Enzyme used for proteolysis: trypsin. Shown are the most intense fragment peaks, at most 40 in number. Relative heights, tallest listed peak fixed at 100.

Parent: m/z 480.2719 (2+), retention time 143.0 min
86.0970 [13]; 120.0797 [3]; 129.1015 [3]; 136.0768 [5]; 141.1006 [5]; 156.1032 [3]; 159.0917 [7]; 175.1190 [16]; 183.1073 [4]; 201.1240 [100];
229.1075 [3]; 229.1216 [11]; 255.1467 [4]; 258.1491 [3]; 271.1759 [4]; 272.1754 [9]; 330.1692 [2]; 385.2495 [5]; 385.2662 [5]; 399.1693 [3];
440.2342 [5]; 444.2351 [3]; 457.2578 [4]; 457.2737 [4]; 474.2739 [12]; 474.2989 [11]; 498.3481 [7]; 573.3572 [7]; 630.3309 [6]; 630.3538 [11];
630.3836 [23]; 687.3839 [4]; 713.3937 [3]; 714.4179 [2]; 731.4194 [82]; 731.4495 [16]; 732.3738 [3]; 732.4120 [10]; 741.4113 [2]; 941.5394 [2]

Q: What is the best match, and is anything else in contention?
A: DITGVWLR (very strong)

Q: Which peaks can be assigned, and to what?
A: 201.1240 = a2, 731.4194 = y6, 630.3836 = y5, 175.1190 = y1, 86.0970 = immonium L/I, 474.2739 = y3, 229.1216 = b2, 732.4120 = y6 iso1, 573.3572 = y4, 159.0917 = immonium W, 457.2578 = y3-NH3, 271.1759 = y2-NH3, 713.3937 = y6-H2O, 258.1491 = int. TGV, 444.2351 = int. TGVW, 330.1692 = b3, 714.4179 = y6-NH3

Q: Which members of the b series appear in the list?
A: b2 and b3.

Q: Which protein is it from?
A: Uroplakin 1A L homeolog isoform X1 (upk1a.L, A0A1L8FPJ0), residues 138 to 145.